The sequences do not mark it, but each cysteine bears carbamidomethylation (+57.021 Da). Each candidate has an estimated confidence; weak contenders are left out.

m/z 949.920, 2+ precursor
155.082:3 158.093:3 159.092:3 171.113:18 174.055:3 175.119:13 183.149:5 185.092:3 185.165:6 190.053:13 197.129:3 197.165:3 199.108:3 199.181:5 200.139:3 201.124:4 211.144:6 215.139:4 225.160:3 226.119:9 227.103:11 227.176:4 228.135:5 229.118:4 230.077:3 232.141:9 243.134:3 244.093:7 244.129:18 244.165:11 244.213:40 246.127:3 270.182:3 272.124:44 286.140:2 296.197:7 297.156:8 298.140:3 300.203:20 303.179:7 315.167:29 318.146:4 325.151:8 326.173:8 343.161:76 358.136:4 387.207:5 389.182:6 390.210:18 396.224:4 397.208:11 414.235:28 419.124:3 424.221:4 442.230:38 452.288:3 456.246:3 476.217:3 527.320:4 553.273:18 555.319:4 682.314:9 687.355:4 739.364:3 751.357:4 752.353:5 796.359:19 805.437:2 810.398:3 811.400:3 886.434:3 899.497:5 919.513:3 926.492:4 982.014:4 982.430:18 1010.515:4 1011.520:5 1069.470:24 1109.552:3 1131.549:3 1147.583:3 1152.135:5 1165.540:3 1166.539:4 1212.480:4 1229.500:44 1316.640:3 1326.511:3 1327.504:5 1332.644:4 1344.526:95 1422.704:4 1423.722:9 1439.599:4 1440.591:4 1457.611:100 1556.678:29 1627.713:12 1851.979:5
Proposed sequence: N[Deamidated]GVAVIDCSWNEYSAGR (confidence 98%)
Mods: deamidation on N1; Matched intensity: 69%; Backbone bonds with an ion: 14 of 16; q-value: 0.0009; Taxon: Entamoeba histolytica; Observed mass: 1897.825 Da; Order not shown by the fragments: N1-V3
Interpreted peaks:
175.12 → y1
232.14 → y2
303.18 → y3
390.21 → y4
553.27 → y5
682.31 → y6
796.36 → y7
982.43 → y8
1069.47 → y9
1229.50 → y10
1344.53 → y11
1457.61 → y12
1556.68 → y13
1627.71 → y14
272.12 → b3
343.16 → b4
442.23 → b5
555.32 → b6
158.09 → y1-NH3
1212.48 → y10-NH3
1326.51 → y11-H2O
1327.50 → y11-NH3
1439.60 → y12-H2O
1440.59 → y12-NH3
325.15 → b4-H2O
424.22 → b5-H2O
244.13 → a3
315.17 → a4
414.24 → a5
527.32 → a6
171.11 → VA internal
201.12 → ID-CO internal
228.14 → GVA internal
229.12 → ID internal
244.09 → NE internal
270.18 → VAV internal
159.09 → imm(W)

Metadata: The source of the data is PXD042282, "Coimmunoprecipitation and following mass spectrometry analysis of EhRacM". This sample is of Entamoeba histolytica HM-1:IMSS origin. DSP crosslinking, anti-HA agarose immunoprecipitation, HA-peptide elution; SP3 cleanup, reduction/alkylation, on-bead trypsin digestion; nanoLC C18 reverse-phase, Orbitrap Fusion Lumos DDA with HCD; Mascot/Scaffold search. Recorded for this sample: strain: HM-1:IMSS; material: trophozoites; genotype: empty vector (pEhEx-HA mock); treatment: DSP crosslinking; medium: BIS medium; extract: anti-HA co-immunoprecipitation eluate. Protease for the digest: trypsin. Source instrument: Orbitrap Fusion Lumos.